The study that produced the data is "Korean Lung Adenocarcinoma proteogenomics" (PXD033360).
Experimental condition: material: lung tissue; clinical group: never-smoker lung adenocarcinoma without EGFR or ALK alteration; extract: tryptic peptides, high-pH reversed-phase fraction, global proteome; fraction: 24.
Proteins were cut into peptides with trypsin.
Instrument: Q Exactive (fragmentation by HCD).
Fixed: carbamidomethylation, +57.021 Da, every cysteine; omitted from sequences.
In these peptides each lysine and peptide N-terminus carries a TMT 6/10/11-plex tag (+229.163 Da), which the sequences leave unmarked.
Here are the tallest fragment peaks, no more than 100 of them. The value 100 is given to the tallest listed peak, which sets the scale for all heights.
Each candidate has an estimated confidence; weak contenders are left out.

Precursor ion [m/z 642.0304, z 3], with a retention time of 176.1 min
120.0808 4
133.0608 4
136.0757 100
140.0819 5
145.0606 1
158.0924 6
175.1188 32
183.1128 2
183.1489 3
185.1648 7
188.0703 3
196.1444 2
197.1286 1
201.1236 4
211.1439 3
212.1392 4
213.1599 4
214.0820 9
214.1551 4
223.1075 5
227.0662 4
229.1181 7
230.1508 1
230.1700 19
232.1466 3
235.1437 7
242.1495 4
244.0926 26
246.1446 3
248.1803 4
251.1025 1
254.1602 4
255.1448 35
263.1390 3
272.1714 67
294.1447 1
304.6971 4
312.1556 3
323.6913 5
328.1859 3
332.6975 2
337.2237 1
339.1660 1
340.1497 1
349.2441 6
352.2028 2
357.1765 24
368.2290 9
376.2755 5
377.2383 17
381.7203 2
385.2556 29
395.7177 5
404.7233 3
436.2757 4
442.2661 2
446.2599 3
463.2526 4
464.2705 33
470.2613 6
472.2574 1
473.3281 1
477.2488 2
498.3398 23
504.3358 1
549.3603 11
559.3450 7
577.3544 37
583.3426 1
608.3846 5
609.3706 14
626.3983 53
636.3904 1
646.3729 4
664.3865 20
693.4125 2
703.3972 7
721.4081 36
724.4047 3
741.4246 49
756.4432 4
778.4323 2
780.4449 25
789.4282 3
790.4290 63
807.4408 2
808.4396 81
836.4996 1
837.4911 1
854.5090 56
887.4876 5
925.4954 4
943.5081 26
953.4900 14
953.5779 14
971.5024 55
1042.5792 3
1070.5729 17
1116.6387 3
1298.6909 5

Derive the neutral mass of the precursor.
Result 1923.069 Da; calc: (m/z − 1.00728) × 3.

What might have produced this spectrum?
1) FSISGSYVLDQILPR	very high, 99%

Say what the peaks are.
y1 = 175.12, y2 = 272.17, y3 = 385.26, y4 = 498.34, y5 = 626.40, y6 = 741.42, y7 = 854.51, y8 = 953.58, y9 = 1116.64, b1 = 377.24, b2 = 464.27, b3 = 577.35, b4 = 664.39, b5 = 721.41, b6 = 808.44, b7 = 971.50, b8 = 1070.57, b10 = 1298.69, y1-NH3 = 158.09, y2-H2O = 254.16, y2-NH3 = 255.14, y3-NH3 = 368.23, y5-NH3 = 609.37, y6-NH3 = 724.40, y7-H2O = 836.50, b2-H2O = 446.26, b3-H2O = 559.35, b4-H2O = 646.37, b5-H2O = 703.40, b6-H2O = 790.43, b7-H2O = 953.49, a1 = 349.24, a2 = 436.28, a3 = 549.36, a4 = 636.39, a5 = 693.41, a6 = 780.44, a7 = 943.51, a8 = 1042.58, SG internal = 145.06, SI-H2O internal = 183.11, LP-CO internal = 183.15, VL-CO internal = 185.16, SI internal = 201.12, LP internal = 211.14, VL internal = 213.16, QI-CO internal = 214.16, SY-CO internal = 223.11, LD internal = 229.12, YV-CO internal = 235.14, QI internal = 242.15, DQ internal = 244.09, SY internal = 251.10, YV internal = 263.14, VLD internal = 328.19, LDQ internal = 357.18, SYVL internal = 463.25, LDQI internal = 470.26, immonium F = 120.08, immonium Y = 136.08, tag ion = 230.17

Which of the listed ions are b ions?
b1, b2, b3, b4, b5, b6, b7, b8 and b10.

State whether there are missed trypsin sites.
No.

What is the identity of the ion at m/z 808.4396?
For m/z 808.4396, the assignment is b6: the first 6 residues (FSISGS), charge 1+.

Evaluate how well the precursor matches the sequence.
The theoretical m/z is 642.0296, which gives an error of +1.3 ppm.